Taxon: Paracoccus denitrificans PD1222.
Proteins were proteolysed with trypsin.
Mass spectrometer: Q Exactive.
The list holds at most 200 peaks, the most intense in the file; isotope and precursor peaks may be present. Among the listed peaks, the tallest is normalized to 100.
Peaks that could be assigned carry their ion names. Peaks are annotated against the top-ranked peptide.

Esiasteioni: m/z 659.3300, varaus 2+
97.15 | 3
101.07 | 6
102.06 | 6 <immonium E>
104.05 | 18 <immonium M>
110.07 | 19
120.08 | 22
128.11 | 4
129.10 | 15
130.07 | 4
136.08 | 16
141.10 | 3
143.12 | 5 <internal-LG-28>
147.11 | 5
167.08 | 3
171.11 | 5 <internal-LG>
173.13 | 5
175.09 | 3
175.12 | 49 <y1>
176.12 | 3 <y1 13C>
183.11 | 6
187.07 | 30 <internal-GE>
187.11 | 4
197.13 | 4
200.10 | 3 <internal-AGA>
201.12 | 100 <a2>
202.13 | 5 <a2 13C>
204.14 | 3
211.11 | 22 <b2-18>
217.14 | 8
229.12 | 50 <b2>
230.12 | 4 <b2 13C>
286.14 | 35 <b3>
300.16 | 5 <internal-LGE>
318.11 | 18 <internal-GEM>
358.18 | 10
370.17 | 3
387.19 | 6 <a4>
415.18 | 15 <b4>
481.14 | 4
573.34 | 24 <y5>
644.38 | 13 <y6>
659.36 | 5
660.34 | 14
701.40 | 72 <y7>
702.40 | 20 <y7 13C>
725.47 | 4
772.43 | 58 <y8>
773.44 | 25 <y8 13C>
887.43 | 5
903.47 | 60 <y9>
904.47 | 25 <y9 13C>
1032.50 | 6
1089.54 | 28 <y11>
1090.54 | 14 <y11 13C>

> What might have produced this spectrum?
- DLGEMAGAGLLDR	0.99